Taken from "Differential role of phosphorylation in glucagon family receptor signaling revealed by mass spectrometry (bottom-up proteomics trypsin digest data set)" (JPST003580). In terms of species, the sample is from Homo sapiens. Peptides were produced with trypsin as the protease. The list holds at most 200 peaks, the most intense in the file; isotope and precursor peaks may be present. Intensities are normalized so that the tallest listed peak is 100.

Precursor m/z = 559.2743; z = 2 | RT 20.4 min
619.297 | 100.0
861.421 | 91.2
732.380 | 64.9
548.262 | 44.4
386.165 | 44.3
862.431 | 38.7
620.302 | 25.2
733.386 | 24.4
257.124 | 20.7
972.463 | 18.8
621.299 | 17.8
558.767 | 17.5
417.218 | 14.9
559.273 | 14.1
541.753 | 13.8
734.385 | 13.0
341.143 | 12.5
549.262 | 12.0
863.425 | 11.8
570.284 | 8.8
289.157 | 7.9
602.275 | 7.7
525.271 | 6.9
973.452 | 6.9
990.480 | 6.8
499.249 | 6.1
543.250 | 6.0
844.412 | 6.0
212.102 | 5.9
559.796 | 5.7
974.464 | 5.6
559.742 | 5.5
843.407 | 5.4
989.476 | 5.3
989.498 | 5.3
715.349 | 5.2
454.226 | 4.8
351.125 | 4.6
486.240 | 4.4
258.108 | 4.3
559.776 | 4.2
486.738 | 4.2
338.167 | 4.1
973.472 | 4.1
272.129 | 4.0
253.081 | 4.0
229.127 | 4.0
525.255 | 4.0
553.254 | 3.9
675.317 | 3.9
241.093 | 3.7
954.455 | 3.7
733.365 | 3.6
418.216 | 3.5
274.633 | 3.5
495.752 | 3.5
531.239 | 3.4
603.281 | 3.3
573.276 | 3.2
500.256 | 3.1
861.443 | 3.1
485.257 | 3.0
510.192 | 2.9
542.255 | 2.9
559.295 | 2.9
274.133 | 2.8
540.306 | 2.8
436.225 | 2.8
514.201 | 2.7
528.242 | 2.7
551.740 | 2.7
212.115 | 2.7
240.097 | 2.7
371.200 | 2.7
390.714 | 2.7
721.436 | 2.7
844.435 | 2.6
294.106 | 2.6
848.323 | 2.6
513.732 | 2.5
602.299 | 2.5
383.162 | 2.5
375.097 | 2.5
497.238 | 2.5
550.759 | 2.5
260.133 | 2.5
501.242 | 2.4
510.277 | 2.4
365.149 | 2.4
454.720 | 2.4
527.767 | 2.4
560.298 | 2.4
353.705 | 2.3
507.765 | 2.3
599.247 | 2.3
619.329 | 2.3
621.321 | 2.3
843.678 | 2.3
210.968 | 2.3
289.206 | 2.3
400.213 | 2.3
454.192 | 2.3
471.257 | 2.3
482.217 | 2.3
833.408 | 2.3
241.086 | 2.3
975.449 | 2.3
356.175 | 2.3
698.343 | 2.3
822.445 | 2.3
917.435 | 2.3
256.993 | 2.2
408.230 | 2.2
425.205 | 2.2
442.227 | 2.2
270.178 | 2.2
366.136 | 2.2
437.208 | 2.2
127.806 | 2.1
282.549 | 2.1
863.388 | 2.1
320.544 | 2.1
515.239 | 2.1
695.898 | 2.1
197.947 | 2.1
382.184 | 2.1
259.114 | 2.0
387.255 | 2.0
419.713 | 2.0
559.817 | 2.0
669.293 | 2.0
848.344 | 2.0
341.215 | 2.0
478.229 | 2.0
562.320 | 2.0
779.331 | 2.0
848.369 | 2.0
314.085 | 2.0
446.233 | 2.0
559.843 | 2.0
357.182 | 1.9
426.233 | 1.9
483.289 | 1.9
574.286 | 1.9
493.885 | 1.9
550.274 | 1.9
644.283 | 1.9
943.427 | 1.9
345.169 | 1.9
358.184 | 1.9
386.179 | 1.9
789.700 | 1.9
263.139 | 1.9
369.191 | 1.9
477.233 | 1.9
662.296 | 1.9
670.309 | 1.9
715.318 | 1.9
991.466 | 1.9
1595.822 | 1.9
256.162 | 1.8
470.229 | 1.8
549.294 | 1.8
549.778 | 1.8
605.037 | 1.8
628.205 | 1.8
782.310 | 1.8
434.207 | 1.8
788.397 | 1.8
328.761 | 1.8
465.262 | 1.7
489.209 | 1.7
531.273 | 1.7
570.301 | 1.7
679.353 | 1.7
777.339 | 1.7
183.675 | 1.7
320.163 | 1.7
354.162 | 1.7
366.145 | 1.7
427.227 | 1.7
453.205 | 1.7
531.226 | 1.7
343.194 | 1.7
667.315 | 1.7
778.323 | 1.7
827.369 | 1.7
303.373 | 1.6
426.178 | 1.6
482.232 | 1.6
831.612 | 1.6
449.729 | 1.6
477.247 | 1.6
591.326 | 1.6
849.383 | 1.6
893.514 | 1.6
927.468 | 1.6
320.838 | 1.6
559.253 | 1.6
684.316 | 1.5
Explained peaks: y2 +NR = 289.16; y3 +Q = 417.22; y4 +M = 548.26; y4(2+) = 274.63; y5 +A = 619.30; y6 +I = 732.38; y7 +E = 861.42; y8 +Q = 989.48; b2 +(+57.02)-AQ = 257.12; b3 +E = 386.17; b4 +I = 499.25; b5 +A = 570.28; b8 +MQN = 943.43; y4-NH3 = 531.24; y5-NH3 = 602.28; y6-NH3 = 715.35; y7-H2O = 843.41; y8-NH3 = 972.46; y8-H2O(2+) = 486.24; b2-NH3 = 240.10; b4-NH3 = 482.22; b5-NH3 = 553.25; a2 = 229.13; a4 = 471.26; parent-H2O(2+) = 550.27; parent-NH3(2+) = 550.76; parent(2+) = 559.27; int QE = 258.11; int QEIA = 442.23; y8-H2O(2+) isotope = 486.74; b4 isotope = 500.26; y4 isotope = 549.26; parent(2+) isotope = 559.78; y5-NH3 isotope = 603.28; y5 isotope = 620.30; y6 isotope = 733.39; y6 2nd isotope = 734.39; y7 isotope = 862.43; y8-NH3 isotope = 973.47
Proposed peptide: (+57.02)-AQEIAMQNR (0.90)
Chemical formula: C44H76N16O16S | Backbone bonds with an ion: 8 of 8 | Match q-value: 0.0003 | Protein match: Methylcrotonoyl-CoA carboxylase beta chain, mitochondrial (MCCC2, Q9HCC0) | Species: Homo sapiens | Neutral mass: 1116.534 Da | Residues the ladder does not order: none